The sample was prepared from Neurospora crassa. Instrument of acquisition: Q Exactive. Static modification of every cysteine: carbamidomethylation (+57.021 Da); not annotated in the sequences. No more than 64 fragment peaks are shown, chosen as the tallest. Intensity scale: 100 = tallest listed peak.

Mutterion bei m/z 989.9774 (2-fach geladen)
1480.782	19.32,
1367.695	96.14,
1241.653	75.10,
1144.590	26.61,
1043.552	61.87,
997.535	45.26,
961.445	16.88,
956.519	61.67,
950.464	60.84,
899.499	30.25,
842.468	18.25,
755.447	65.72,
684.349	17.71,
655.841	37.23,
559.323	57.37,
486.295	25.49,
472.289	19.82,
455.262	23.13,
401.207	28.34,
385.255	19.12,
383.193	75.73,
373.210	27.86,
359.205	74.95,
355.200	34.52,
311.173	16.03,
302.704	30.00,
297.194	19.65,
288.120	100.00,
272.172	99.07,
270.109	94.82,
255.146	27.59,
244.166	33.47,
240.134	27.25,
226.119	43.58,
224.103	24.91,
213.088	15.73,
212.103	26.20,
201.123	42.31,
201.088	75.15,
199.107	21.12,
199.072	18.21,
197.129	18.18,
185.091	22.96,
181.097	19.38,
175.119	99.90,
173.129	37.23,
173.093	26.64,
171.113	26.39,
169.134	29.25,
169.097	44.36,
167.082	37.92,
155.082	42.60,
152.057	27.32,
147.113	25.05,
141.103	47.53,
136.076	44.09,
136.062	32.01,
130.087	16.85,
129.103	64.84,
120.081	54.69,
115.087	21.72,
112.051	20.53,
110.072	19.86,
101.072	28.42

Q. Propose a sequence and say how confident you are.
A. AESLLGS(+79.97)PTSGGSPVSLSPR
Reliability: firm, 99%
Alternative assignments: n/a

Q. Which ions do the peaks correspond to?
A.
mz,ion
167.082,int(SP-H2O)
169.134,int(PV-CO)
171.113,int(LG)
173.093,a2
173.129,int(SL-CO)
175.119,y1
181.097,int(PT-H2O)
185.091,int(SP)
197.129,int(PV)
199.107,int(PT)
201.088,b2
201.123,int(SL)
255.146,y2-NH3
270.109,b3-H2O
272.172,y2
288.120,b3
359.205,y3
373.210,a4
383.193,b4-H2O
401.207,b4
455.262,y4-NH3
472.289,y4
559.323,y5
655.841,y14-H3PO4++
684.349,y15-H3PO4++
755.447,y7
842.468,y8
899.499,y9
956.519,y10
1043.552,y11
1144.590,y12
1241.653,y13
1367.695,y15-H3PO4
1480.782,y16-H3PO4

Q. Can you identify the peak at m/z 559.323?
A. The ion at m/z 559.323 is y5, corresponding to the last 5 residues (SLSPR), charge 1+.

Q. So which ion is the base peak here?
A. The m/z 288.120 peak is b3, meaning the first 3 residues (AES), charge 1+.

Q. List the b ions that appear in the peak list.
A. b2, b3 and b4.

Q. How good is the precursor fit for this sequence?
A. That is an error of -0.3 ppm, since the calculated m/z is 989.9777.